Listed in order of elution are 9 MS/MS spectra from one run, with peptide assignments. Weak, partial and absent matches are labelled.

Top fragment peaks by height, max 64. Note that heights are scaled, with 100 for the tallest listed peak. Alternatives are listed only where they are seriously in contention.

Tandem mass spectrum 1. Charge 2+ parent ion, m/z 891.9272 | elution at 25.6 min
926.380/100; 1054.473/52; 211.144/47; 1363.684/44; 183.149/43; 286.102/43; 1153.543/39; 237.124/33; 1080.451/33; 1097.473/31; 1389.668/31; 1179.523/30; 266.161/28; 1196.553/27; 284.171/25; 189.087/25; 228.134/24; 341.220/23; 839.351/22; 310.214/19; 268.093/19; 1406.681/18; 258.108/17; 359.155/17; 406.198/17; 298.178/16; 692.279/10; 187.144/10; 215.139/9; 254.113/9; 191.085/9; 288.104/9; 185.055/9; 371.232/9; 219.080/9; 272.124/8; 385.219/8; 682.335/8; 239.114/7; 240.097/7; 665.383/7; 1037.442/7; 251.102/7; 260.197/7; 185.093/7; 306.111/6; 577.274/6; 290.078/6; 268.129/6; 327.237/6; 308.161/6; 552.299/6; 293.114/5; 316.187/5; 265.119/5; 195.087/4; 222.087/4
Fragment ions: none
Best candidate: not identified

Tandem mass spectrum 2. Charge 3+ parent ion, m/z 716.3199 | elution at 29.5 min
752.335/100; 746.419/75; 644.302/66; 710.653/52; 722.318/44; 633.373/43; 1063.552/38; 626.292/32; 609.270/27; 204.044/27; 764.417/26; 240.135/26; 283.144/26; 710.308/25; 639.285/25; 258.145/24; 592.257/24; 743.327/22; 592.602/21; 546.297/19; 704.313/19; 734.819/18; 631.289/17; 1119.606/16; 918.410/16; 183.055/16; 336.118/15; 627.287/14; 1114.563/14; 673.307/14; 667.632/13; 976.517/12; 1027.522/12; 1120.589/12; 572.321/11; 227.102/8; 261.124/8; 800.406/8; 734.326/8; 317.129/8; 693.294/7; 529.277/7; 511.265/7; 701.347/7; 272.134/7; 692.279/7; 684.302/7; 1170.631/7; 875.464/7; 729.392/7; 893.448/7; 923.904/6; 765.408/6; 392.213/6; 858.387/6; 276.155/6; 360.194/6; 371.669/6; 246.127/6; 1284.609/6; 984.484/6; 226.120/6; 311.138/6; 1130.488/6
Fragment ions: int. PE (227.10), b2-H2O (240.14), b2 (258.15), int. PY (261.12), int. DR (272.13), int. PYV (360.19), b4-H2O (511.27), b4 (529.28), b5-H2O (626.29), y5 (633.37), y10(2+) (639.29), b5 (644.30), y16(3+) (673.31), b11(2+) (692.28), precursor-NH3(3+) (710.65), y12-H2O(2+) (743.33), y12(2+) (752.34), y6 (764.42)
Best candidate: EKDRDPEAQFEMPYVVR with a calcium ion in place of two protons (+37.947 Da); the site is not settled, 40%; alternatively anything else, 60%

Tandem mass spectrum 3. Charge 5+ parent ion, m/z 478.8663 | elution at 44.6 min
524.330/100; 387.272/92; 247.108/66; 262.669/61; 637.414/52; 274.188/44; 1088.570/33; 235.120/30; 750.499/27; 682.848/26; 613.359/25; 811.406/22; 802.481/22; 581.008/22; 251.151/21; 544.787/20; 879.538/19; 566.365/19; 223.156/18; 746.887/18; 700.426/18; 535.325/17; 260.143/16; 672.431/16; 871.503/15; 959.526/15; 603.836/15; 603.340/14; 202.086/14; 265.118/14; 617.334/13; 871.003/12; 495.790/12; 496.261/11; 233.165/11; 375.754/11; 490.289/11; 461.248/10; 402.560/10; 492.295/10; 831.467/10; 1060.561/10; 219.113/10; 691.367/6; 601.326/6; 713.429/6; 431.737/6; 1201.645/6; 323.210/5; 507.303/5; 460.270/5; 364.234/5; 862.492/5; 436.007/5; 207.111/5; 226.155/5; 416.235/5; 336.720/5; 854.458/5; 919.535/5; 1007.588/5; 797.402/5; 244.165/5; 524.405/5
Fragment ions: int. LH-CO (223.16), int. KP (226.16), int. PH (235.12), int. LH (251.15), int. MK (260.14), y4(2+) (262.67), a2 (265.12), y2 (274.19), int. LLH (364.23), y6(2+) (375.75), y3 (387.27), int. PHVR (490.29), y8-NH3(2+) (495.79), y4-NH3 (507.30), y4 (524.33), y13(3+) (535.33), y14(3+) (581.01), y15(3+) (613.36), b10-H2O(2+) (617.33), y5 (637.41), b11-H2O(2+) (682.85), int. PHVRPI (700.43), b12-H2O(2+) (746.89), y6 (750.50), y13(2+) (802.48), b13-H2O(2+) (811.41), y14-NH3(2+) (862.49), y14(2+) (871.00), y14(2+) M+1 (871.50), y7 (879.54), y15(2+) (919.54)
Best candidate: EYMKPHVRPIMQELLHIVR selected as M+1, 99%
Mods: none; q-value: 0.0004

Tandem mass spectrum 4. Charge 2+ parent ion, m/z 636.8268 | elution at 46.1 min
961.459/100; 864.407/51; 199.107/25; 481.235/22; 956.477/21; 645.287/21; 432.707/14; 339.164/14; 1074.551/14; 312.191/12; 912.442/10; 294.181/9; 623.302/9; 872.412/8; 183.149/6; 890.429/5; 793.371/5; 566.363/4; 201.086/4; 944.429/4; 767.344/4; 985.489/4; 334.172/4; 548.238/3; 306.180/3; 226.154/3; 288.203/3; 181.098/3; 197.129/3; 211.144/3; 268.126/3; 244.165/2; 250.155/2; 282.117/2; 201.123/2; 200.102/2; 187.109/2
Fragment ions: b2-H2O (181.10), int. PL-CO (183.15), b2 (199.11), y2-H2O (200.10), y2-NH3 (201.09), int. PL (211.14), b3-H2O (294.18), b3 (312.19), int. PPE(na)LAD (645.29), y8 (864.41), y9-NH3 (944.43), b9 (956.48), y9 (961.46), y10 (1074.55)
Best candidate: TPLPPELADVQA plus a sodium ion in place of a proton (+21.982 Da), site not determined, 40%; alternatively anything else, 60%

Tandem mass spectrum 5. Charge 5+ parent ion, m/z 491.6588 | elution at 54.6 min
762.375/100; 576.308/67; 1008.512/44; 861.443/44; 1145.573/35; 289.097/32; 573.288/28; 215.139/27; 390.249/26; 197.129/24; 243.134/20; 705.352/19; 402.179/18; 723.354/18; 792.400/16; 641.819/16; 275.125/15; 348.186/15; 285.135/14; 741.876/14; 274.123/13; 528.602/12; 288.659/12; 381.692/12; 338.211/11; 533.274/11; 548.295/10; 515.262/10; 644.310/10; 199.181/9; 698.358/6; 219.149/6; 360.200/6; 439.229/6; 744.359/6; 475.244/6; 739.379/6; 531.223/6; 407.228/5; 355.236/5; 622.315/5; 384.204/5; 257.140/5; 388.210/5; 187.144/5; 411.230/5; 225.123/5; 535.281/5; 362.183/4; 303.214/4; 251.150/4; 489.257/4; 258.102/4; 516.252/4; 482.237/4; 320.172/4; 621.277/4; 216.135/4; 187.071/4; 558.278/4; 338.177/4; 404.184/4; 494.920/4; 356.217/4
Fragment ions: int. GE (187.07), a2 (215.14), int. SK (216.14), b2-H2O (225.12), b2 (243.13), int. LH (251.15), int. HF-CO (257.14), int. LC(cam) (274.12), int. HH (275.13), int. HF (285.14), y5(2+) (288.66), int. C(cam)Q (289.10), y2 (303.21), b3-H2O (338.21), int. QLL (355.24), b3 (356.22), y7(2+) (381.69), int. HFV (384.20), int. LHH (388.21), y3 (390.25), int. LC(cam)Q (402.18), int. TSLH (439.23), int. SLHH (475.24), y13(3+) (494.92), int. LLC(cam)Q (515.26), b4 (516.25), y14(3+) (528.60), int. LHHF (535.28), y10(2+) (573.29), y5 (576.31), y11(2+) (641.82), b5 (644.31), y12(2+) (698.36), y6 (705.35), b6-H2O (739.38), y13(2+) (741.88), y7-H2O (744.36), y7 (762.38), y14(2+) (792.40), y8 (861.44), y9 (1008.51), y10 (1145.57)
Best candidate: ELLC(cam)QLLTSLHHFVGEGESKR selected as M+1, 99%
Mods: carbamidomethylation on C4; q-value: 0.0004

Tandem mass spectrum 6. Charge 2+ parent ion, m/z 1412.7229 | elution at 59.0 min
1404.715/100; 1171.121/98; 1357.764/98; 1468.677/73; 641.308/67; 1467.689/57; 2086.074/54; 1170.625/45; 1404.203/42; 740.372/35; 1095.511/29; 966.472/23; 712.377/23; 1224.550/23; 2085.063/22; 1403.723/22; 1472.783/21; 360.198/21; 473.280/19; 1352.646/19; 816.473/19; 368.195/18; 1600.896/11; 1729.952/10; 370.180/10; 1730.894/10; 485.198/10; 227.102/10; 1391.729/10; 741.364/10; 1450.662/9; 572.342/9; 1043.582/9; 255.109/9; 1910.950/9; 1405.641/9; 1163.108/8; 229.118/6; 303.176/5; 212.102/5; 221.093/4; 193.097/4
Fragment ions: int. PE (227.10), int. LD (229.12), y3 (303.18), y4 (360.20), b3 (370.18), y5 (473.28), b4 (485.20), y6 (572.34), b5 (641.31), a6 (712.38), b6 (740.37), y8 (816.47), b8 (966.47), b9 (1095.51), y21(2+) (1170.63), y21(2+) M+1 (1171.12), b10 (1224.55), b11 (1352.65), y13 (1357.76), precursor-H2O(2+) (1403.72), precursor-NH3(2+) (1404.20), precursor-NH3(2+) M+1 (1404.72), b12-NH3 (1450.66), b12 (1467.69), y14 (1472.78), y15 (1600.90), y16 (1729.95), y19 (2085.06), y19 M+1 (2086.07)
Best candidate: C(pyrocam)LLDRVPEEEKDTNVQVLMVLGAGR, 70%; alternatively anything else, 30%

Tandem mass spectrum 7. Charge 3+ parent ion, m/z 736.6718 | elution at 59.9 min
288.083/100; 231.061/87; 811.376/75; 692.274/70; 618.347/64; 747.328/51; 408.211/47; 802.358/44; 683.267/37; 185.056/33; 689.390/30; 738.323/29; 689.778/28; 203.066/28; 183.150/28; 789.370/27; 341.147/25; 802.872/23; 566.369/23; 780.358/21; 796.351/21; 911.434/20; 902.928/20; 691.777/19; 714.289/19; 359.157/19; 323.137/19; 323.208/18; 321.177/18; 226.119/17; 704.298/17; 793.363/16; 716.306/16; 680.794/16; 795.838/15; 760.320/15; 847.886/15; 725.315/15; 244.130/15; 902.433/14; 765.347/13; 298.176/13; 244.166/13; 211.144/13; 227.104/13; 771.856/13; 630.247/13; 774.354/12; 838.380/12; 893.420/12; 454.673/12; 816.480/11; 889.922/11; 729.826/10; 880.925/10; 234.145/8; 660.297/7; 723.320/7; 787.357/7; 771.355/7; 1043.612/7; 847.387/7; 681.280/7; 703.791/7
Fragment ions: int. IP-CO (183.15), a2 (203.07), int. IP (211.14), int. GVS-H2O (226.12), b2 (231.06), y2 (234.15), int. GVS (244.13), b3 (288.08), int. SIP (298.18), y3 (321.18), int. DGVS (359.16), y4 (408.21), y6 (618.35), y7 (689.39), y15(2+) (811.38), y17-H2O(2+) (902.43), y17-NH3(2+) (902.93), y17(2+) (911.43)
Best candidate: DDGVSIPGEYTSFLAPISSSK plus a calcium ion in place of two protons (+37.947 Da), site not determined, 40%; alternatively anything else, 60%

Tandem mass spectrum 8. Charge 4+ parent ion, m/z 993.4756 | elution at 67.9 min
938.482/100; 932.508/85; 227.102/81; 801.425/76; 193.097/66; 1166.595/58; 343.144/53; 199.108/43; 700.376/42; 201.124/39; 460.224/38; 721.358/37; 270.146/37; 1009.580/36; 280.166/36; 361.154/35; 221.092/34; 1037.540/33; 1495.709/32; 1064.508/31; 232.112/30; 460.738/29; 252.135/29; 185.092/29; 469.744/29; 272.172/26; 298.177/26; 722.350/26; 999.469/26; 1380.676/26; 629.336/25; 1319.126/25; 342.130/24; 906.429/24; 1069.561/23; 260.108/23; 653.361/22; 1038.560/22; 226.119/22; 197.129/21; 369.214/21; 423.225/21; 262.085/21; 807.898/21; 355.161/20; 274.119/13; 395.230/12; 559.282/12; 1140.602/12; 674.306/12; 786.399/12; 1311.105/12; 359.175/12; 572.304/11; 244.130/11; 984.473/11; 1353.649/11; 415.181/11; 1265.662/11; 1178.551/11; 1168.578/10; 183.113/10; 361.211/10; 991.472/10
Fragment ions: none
Best candidate: no confident match

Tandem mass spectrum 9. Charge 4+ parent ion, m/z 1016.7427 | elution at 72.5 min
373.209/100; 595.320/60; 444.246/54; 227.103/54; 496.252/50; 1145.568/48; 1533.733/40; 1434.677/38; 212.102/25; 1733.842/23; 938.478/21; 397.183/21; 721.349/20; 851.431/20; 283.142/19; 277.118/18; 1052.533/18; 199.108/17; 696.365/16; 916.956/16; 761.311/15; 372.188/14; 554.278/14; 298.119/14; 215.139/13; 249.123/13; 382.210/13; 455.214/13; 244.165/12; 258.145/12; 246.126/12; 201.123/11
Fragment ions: int. PE-CO (199.11), int. VT (201.12), b2 (212.10), int. TL (215.14), int. PE (227.10), int. FE-CO (249.12), y2-H2O (258.15), int. FE (277.12), int. PNA (283.14), int. GSQV (372.19), y3 (373.21), int. PNAV (382.21), b4 (397.18), y4 (444.25), b5 (496.25), b6 (595.32), b7 (696.37), y16(2+) (916.96), b9 (938.48), b10 (1052.53), y9 (1145.57), y12 (1434.68), y13 (1533.73), y15 (1733.84)
Best candidate: NPNAVVTLENWQFEEWGSQVTVVSSDMREWVAPEK selected as M+2, 85%; alternatively anything else, 15%
Mods: none; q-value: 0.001

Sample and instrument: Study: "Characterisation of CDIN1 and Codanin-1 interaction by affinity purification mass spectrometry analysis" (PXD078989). Origin (species): Homo sapiens. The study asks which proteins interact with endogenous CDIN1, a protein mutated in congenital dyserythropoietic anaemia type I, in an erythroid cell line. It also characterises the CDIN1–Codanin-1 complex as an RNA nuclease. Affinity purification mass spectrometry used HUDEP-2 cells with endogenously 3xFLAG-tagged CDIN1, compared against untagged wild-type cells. FLAG-M2 magnetic bead immunoprecipitation; on-bead urea denaturation, TCEP reduction, chloroacetamide alkylation, LysC/trypsin digestion, C18 stage tip cleanup (SP3 for detergent-containing samples); LC-MS/MS on Q Exactive. The sample: strain: HUDEP-2. Digestion protease: trypsin. The peptide ions were fragmented by HCD; the mass spectrometer was Q Exactive.